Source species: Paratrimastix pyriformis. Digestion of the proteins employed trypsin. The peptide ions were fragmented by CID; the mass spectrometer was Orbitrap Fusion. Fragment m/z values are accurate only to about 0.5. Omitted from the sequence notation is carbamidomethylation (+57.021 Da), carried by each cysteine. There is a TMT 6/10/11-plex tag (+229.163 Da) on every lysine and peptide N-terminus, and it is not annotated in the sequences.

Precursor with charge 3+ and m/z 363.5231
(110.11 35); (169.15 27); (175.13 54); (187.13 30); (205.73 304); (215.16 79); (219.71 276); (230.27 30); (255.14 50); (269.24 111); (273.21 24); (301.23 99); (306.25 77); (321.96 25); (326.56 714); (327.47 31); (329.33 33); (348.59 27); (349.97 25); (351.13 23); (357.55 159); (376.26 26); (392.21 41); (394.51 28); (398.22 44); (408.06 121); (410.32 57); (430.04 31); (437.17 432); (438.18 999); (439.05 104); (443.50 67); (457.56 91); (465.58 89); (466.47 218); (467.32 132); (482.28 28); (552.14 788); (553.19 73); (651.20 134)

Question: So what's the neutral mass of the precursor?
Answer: In daltons, 1087.547, from (m/z − 1.00728) × 3.

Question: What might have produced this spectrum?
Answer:
1. AHVDMMR	99%

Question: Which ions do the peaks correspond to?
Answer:
m/z 110.11: H immonium
m/z 175.13: y(1)
m/z 219.71: b(2)^2+
m/z 269.24: b(3)^2+
m/z 273.21: a(1)
m/z 301.23: b(1)
m/z 306.25: y(2)
m/z 326.56: y(5)^2+ or b(4)^2+
m/z 357.55: precursor-H2O^3+
m/z 392.21: b(5)^2+
m/z 410.32: a(2)
m/z 437.17: y(3)
m/z 438.18: b(2)
m/z 439.05: b(2) isotope
m/z 457.56: b(6)^2+
m/z 552.14: y(4)
m/z 553.19: y(4) isotope
m/z 651.20: y(5)

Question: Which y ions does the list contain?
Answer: y1, y2, y3, y4 and y5.

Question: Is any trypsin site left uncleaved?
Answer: The peptide contains none.